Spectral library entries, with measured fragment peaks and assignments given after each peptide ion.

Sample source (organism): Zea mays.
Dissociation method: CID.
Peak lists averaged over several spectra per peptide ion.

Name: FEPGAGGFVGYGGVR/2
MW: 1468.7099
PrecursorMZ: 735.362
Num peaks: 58
249.119 32 a(2)+
337.147 34
354.174 59
373.179 61
384.176 19
388.224 45 y(4)+
487.221 63 int PGAGGF
502.223 23 b(5)+
510.218 19
549.296 44
551.281 19 y(5)+
558.297 16
586.290 20
588.793 27 y(13)-NH3++
597.297 999 y(13)++
608.306 112 y(6)+
611.797 90
616.262 37 b(7)+
622.299 43
629.292 25
657.311 19
661.819 56 y(14)++
695.289 37
707.368 71 y(7)+
710.301 30
726.353 12 precursor-H2O++
726.836 15 precursor-NH3++
726.872 38
728.318 43
731.416 23
742.375 52
796.306 13
800.412 56
854.440 46 y(8)+
859.454 47
862.401 22 b(9)+
875.444 21
899.478 62
903.488 37
911.464 53 y(9)+
912.455 28 y(9)+ 13C
913.405 99
968.486 100 y(10)+
1000.533 21
1022.436 15
1023.515 24
1039.513 51
1039.520 25 y(11)+
1041.521 41
1057.527 13
1060.506 35
1082.487 15 b(11)+
1093.550 34
1096.547 40 y(12)+
1097.562 82
1098.584 79
1100.598 38
1193.595 115 y(13)+
Est. probability: 99%

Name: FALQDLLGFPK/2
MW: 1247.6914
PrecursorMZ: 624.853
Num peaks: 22
219.110 170 b(2)+
244.161 190 y(2)+
332.192 105 b(3)+
448.250 278 y(4)+
459.254 90 y(8)++
460.252 91 b(4)+
515.790 100 y(9)++
558.246 109 b(5)-NH3+
561.256 66
561.332 283 y(5)+
575.268 116 b(5)+
643.333 37
674.342 143
674.412 287 y(6)+
787.431 100
789.439 999 y(7)+
858.460 59 b(8)+
899.489 52 y(8)-H2O+
900.471 329 y(8)-NH3+
917.495 894 y(8)+
1030.578 575 y(9)+
1101.616 204 y(10)+
Est. probability: 99%

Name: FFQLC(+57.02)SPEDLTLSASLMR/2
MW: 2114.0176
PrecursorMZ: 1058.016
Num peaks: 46
276.129 89 int FQ
306.155 188 y(2)+
419.242 122 y(3)+
423.197 999 b(3)+
506.267 362 y(4)+
508.278 126 a(4)+
536.277 742 b(4)+
537.291 195
569.320 95
577.302 210 y(5)+
579.253 74
606.296 94
664.337 687 y(6)+
668.316 119 a(5)+
679.283 62 b(5)-NH3+
692.331 233
696.310 756 b(5)+
698.306 67
755.344 132 a(6)+
761.367 51
765.334 87 b(6)-H2O+
766.322 233 b(6)-NH3+
777.419 384 y(7)+
783.341 883 b(6)+
846.902 120 y(15)++
873.420 84
874.453 88
878.466 397 y(8)+
897.916 111
910.932 263 y(16)++
912.953 54
973.526 278 y(9)-H2O+
984.971 111
991.552 152 y(9)+
1049.002 153 precursor-H2O++
1049.496 444 precursor-NH3++
1060.534 764
1061.209 152
1061.389 107
1124.455 95 b(9)+
1147.548 360
1237.535 172 b(10)+
1332.670 467 y(12)+
1419.705 221 y(13)+
1420.706 305 y(13)+ 13C
1580.739 121
Est. probability: 99%